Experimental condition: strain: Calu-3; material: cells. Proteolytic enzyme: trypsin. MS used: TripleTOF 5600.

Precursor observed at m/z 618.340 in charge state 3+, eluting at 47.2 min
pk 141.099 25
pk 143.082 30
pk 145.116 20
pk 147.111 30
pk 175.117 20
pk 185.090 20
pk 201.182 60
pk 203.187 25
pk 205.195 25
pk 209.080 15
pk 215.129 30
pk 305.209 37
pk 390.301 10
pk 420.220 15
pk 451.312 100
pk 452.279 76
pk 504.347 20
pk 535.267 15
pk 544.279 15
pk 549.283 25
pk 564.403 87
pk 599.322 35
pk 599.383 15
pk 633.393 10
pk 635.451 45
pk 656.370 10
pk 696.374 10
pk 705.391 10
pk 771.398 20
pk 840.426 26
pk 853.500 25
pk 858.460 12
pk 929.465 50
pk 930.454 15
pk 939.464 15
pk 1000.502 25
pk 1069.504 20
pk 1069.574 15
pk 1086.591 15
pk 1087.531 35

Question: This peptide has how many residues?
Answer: 12 residues long.

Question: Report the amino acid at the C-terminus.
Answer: Lysine (K).

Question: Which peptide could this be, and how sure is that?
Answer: [iTRAQ8plex]-FFGDSAASMAIK[iTRAQ8plex]
Assignment confidence: 0.99
Runners-up: none found

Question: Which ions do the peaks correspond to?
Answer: int(AA) (143.082); y1 (451.312); b1 (452.279); y2 (564.403); y9 2+ (599.322); y3 (635.451); b3 (656.370); b4 (771.398); b5-H2O (840.426); y5 (853.500); b6 (929.465); b7 (1000.502); b8 (1087.531)

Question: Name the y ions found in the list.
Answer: y1, y2, y3, y5 and y9.

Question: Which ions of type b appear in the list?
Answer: b1, b3, b4, b6, b7 and b8.